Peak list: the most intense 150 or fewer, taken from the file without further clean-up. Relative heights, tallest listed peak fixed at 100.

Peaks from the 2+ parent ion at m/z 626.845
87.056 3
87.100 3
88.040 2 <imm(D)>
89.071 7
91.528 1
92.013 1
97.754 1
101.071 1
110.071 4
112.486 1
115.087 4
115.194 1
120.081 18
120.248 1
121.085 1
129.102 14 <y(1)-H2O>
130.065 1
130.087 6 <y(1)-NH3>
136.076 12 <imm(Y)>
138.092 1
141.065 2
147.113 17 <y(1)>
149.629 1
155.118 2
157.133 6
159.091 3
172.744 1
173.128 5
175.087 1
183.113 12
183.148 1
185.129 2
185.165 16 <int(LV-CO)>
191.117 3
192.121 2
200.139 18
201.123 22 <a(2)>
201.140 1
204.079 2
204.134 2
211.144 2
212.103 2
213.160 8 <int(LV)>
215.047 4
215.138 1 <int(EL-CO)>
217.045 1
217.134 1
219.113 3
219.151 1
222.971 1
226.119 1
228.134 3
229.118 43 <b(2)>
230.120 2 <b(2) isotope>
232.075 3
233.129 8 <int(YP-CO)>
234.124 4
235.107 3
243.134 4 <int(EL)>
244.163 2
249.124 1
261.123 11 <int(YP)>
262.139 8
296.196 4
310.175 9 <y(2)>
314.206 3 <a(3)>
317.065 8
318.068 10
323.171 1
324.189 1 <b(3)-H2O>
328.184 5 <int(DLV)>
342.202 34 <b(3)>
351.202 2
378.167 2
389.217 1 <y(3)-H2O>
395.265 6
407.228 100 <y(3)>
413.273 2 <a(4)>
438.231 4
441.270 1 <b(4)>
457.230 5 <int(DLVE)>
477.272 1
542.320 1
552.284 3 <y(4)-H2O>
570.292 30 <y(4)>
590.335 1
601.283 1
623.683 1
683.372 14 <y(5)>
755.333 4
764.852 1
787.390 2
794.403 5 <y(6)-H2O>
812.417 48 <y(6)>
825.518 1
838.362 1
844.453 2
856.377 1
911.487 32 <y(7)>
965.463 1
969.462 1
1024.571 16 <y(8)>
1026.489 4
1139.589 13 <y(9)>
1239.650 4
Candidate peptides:
* LDLVELYPYK - 99%
Molecular formula: C61H93N11O17; Matched intensity: 69%; Bonds covered: 9 of 9; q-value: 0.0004; Source protein: beta-N-acetylhexosaminidase (SAMN05444388_102381, A0A1M5J4G6); Protein positions: 244-253; Organism: Flavobacterium johnsoniae; Precursor neutral mass: 1251.675 Da; Order taken from the database: none

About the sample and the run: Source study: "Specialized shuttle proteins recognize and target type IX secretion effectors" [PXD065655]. Origin (species): Flavobacterium johnsoniae. The sample: strain: CJ1827 (streptomycin-resistant derivative of ATCC 17061); material: cell lysate; medium: Casitone Yeast Extract (CYE); extract: anti-GFP co-immunoprecipitation after DSSO cross-linking. Digestion: trypsin. Note that the instrument was Q Exactive Plus. Processing: isotope clusters collapsed and converted to charge 1; other peaks left as measured.